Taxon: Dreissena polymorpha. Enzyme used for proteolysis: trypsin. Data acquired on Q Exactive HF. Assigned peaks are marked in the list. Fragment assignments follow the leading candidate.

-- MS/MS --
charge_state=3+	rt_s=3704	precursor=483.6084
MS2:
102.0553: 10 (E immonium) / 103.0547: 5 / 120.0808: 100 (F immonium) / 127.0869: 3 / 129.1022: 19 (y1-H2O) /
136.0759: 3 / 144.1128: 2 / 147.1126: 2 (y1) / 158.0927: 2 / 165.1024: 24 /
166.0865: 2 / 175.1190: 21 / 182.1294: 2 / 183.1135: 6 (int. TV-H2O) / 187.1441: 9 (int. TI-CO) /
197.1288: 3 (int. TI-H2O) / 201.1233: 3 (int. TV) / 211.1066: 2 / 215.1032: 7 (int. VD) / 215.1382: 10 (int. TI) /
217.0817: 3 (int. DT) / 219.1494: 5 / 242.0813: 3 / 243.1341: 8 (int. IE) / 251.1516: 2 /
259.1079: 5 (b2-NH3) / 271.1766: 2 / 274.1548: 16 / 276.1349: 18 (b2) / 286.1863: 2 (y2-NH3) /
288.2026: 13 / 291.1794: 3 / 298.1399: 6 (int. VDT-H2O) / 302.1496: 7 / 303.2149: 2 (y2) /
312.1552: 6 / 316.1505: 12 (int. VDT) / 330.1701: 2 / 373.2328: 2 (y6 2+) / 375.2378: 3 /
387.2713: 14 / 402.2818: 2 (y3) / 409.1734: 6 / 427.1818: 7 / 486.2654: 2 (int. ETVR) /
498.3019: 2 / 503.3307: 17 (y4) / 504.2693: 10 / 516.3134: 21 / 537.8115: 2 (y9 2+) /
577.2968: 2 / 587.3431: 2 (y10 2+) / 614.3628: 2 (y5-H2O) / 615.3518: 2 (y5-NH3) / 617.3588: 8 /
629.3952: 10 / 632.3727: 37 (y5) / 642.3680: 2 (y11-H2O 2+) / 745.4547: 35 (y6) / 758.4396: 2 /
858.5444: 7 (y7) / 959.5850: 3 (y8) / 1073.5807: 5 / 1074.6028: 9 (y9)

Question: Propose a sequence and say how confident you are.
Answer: FQVDTIIETVRK 99%